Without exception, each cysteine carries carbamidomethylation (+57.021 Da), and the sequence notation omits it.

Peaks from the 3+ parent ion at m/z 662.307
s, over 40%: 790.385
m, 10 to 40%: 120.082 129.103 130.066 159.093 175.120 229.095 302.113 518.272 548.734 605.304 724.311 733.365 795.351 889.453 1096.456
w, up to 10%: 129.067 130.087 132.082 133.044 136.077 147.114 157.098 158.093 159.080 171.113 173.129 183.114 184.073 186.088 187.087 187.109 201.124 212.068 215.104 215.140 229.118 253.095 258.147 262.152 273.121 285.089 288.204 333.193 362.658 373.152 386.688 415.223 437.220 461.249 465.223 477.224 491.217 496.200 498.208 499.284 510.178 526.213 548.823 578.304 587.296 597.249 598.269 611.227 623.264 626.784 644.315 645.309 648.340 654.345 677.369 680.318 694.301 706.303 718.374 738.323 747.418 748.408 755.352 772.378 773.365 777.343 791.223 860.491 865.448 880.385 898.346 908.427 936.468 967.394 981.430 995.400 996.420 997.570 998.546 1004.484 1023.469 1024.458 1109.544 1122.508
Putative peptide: TPCHDLAWDVGAGSGQASR
Confidence: 0.99
Modifications: only the fixed ones; Theoretical neutral mass: 1983.8857 Da; Explained intensity: 69%; Bond coverage: 14 of 18; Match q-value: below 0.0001; Protein match: (thale cress) hypothetical protein (At2g41380, A0A178VRY6); Residues: 31-49; Organism: Arabidopsis thaliana
Peak labels: 175.120 = y1+; 262.152 = y2+; 333.193 = y3+; 461.249 = y4+; 518.272 = y5+; 605.304 = y6+; 733.365 = y8+; 790.385 = y9+; 889.453 = y10+; 1004.484 = y11+; 496.200 = b4+; 611.227 = b5+; 724.311 = b6+; 362.658 = b6++; 795.351 = b7+; 981.430 = b8+; 491.217 = b8++; 1096.456 = b9+; 548.734 = b9++; 598.269 = b10++; 626.784 = b11++; 158.093 = y1-NH3+; 587.296 = y6-H2O+; 644.315 = y7-H2O+; 772.378 = y9-H2O+; 773.365 = y9-NH3+; 386.688 = y9-H2O++; 706.303 = b6-H2O+; 777.343 = b7-H2O+; 171.113 = a2+; 129.067 = internal GA; 129.103 = internal VG-CO; 157.098 = internal VG; 186.088 = internal GQ; 187.109 = internal DV-CO; 201.124 = internal DL-CO; 215.104 = internal DV; 229.118 = internal DL; 253.095 = internal HD; 273.121 = internal SGQ; 302.113 = internal WD; 373.152 = internal AWD; 437.220 = internal HDLA; 510.178 = internal PCHD; 526.213 = internal CHDL; 623.264 = internal PCHDL; 694.301 = internal PCHDLA; 133.044 = immonium C(cam); 159.093 = immonium W

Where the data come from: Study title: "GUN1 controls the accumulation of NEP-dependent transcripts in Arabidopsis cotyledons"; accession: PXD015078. Source organism: Arabidopsis thaliana. The digesting enzyme was trypsin. Data acquired on Q Exactive.